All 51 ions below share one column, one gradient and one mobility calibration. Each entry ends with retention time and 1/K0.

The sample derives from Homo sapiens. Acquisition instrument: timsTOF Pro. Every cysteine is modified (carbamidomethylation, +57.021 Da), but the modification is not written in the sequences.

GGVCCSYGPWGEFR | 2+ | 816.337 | 61.1 min | 1.039
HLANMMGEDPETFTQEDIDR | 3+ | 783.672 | 60.2 min | 0.916
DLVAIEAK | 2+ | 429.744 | 42.6 min | 0.789
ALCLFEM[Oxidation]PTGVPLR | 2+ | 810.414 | 75.7 min | 1.064
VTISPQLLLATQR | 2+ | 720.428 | 71.9 min | 1.005
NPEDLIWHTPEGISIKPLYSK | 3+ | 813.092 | 76.9 min | 0.975
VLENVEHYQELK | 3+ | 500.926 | 40.7 min | 0.820
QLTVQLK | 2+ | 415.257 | 36.0 min | 0.797
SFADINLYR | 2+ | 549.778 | 58.1 min | 0.892
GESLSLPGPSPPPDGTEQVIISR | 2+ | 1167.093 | 70.2 min | 1.246
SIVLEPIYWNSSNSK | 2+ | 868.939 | 73.2 min | 1.089
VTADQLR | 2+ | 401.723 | 21.2 min | 0.759
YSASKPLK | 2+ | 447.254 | 8.9 min | 0.796
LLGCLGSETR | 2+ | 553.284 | 40.4 min | 0.877
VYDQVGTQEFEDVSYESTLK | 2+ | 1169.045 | 67.3 min | 1.257
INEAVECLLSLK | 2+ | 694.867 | 75.5 min | 0.992
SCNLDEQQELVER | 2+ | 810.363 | 39.6 min | 1.039
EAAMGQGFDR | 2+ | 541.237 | 28.9 min | 0.852
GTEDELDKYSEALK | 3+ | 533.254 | 49.8 min | 0.827
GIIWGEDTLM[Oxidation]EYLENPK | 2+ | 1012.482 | 91.2 min | 1.163
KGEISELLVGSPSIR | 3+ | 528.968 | 58.9 min | 0.817
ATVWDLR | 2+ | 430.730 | 48.8 min | 0.810
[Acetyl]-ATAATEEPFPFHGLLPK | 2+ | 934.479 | 86.0 min | 1.172
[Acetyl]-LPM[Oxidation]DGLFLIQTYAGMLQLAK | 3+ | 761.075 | 101.8 min | 0.952
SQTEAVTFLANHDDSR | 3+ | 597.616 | 43.0 min | 0.897
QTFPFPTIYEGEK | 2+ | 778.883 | 72.9 min | 0.992
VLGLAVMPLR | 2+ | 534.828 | 73.5 min | 0.861
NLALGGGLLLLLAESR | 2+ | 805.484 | 105.2 min | 1.067
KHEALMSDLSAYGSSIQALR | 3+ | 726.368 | 64.8 min | 0.908
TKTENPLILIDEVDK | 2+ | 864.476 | 69.9 min | 1.101
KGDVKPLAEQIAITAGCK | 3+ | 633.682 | 45.7 min | 0.852
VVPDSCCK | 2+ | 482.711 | 13.2 min | 0.796
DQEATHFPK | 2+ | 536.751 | 23.0 min | 0.871
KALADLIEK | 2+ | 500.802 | 25.2 min | 0.861
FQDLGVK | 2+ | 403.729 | 32.7 min | 0.768
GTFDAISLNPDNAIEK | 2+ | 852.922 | 68.4 min | 1.066
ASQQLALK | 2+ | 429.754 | 23.6 min | 0.795
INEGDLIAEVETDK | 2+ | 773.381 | 65.6 min | 1.037
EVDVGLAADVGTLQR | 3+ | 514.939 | 63.1 min | 0.867
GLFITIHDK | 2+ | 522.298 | 46.0 min | 0.877
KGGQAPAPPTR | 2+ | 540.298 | 12.1 min | 0.840
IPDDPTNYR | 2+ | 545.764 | 34.0 min | 0.860
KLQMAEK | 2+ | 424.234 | 0.1 min | 0.773
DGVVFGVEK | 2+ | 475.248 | 45.3 min | 0.792
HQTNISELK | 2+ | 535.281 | 18.0 min | 0.921
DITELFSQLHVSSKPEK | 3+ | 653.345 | 71.3 min | 0.884
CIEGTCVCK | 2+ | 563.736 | 22.6 min | 0.867
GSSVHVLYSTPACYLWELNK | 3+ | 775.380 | 78.0 min | 0.915
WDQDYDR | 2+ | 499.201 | 25.9 min | 0.836
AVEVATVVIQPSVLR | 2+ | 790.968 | 72.2 min | 1.131
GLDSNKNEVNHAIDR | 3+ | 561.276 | 24.6 min | 0.847